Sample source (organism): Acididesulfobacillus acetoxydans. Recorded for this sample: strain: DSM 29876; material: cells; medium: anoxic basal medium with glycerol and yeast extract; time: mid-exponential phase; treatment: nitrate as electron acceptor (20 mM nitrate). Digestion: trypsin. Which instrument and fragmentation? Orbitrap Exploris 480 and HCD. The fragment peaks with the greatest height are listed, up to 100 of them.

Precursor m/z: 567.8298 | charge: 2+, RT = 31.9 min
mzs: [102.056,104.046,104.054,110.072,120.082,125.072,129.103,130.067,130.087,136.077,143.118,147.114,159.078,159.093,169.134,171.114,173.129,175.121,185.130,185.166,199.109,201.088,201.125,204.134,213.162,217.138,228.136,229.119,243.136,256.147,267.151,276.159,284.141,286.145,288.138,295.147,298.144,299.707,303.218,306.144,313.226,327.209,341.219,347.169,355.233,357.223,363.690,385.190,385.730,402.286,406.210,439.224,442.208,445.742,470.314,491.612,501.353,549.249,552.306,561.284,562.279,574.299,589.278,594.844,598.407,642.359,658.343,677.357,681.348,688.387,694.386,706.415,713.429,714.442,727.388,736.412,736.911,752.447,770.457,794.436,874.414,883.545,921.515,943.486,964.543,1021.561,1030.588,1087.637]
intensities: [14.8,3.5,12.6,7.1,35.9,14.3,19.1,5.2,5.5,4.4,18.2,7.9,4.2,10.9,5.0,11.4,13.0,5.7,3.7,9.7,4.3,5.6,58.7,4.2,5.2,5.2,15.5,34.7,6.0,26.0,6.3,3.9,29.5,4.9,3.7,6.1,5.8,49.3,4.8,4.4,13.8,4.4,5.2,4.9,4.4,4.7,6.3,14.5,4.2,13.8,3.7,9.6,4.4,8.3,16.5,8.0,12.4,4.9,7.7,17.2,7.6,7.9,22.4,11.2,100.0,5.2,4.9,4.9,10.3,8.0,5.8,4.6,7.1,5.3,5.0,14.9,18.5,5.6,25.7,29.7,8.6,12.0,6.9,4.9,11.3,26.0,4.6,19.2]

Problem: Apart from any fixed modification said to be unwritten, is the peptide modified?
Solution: No modifications to list.

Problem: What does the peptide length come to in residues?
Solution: Its length is 10 residues.

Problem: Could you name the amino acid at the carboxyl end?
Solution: It is lysine (K).

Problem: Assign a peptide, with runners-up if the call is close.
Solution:
  LGGILEIYEK: 99%

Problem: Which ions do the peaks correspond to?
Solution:
mz,ion
147.114,y1
276.159,y2
439.224,y3
552.306,y4
681.348,y5
794.436,y6
964.543,y8
1021.561,y9
171.114,b2
228.136,b3
341.219,b4
129.103,y1-H2O
130.087,y1-NH3
445.742,y7-NH3²⁺
143.118,a2
313.226,a4
102.056,Imm-E
136.077,Imm-Y
Looks chimeric with: VEPWTGFLGDPVVRK (3+), giving b2 229.119, y2 303.218, y3 402.286, y4 501.353, y5 598.407, y7 770.457, y8 883.545, y10 1087.637